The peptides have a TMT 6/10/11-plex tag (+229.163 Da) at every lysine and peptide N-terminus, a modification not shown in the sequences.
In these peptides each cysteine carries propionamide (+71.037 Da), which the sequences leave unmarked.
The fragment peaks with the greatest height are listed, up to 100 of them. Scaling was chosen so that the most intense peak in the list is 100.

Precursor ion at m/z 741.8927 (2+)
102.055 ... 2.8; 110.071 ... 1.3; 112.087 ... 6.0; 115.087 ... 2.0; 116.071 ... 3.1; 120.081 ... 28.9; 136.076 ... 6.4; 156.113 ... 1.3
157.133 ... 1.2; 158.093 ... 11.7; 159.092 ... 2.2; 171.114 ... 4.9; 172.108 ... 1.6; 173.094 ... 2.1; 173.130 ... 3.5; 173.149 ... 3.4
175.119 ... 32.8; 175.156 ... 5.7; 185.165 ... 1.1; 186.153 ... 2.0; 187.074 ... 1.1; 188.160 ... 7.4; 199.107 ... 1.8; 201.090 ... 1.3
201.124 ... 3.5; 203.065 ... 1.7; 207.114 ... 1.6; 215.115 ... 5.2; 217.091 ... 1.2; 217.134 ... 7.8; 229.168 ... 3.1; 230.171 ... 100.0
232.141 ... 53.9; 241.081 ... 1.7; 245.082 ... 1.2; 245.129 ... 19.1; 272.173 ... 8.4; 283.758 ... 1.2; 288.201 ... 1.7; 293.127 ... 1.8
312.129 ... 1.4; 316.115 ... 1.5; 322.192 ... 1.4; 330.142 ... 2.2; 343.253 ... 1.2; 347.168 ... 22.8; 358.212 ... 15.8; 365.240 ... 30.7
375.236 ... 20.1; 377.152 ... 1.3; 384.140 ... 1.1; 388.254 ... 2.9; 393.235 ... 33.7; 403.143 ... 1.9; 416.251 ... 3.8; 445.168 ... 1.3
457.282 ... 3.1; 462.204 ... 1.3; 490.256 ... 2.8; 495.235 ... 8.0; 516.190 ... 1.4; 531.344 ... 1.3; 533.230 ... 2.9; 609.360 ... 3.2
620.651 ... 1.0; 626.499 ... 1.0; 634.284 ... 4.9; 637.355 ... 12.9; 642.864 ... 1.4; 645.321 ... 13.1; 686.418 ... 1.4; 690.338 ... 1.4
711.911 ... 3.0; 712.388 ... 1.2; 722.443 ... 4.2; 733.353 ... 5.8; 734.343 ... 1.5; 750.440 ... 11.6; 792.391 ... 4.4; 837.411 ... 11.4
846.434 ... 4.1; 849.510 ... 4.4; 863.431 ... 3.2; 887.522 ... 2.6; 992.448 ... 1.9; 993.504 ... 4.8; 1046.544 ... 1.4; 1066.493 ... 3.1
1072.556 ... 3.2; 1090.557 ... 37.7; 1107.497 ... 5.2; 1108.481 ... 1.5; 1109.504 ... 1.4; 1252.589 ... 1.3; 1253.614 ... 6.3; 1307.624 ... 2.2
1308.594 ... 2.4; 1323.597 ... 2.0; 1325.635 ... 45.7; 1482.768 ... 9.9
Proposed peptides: {"YPFIVTADDGR": "high, 99%"}
Mass error: -0.6 ppm
Explained intensity: 66%
Precursor neutral mass: 1481.771 Da
Peak identities:
112.087: Imm-R-NH3
120.081: Imm-F
136.076: Imm-Y
158.093: y1-NH3
173.094: TA internal
173.130: VT-CO internal
175.119: y1
201.124: VT internal
215.115: y2-NH3
217.134: PF-CO internal
230.171: cleaved tag
232.141: y2
245.129: PF internal
330.142: y3-NH3
347.168: y3
358.212: PFI internal
365.240: a1
393.235: b1
445.168: y4-NH3
457.282: PFIV internal
533.230: y5
609.360: a3
634.284: y6
637.355: b3
722.443: a4
733.353: y7
750.440: b4
846.434: y8
849.510: b5
993.504: y9
1072.556: y10-H2O
1090.557: y10

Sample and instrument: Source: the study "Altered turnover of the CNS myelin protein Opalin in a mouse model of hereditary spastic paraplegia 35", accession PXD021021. Organism(s): Mus musculus. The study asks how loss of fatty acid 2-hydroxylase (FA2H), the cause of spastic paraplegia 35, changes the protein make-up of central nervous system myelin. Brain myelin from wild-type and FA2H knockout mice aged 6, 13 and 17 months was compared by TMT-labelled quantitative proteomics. Sample details: material: brain myelin; mixed conditions: wild type and FA2H knockout at 6, 13 and 17 months. Proteins were digested with trypsin. Mass spectrometer: LTQ Orbitrap Velos. Processing: isotope clusters collapsed and converted to charge 1; other peaks left as measured.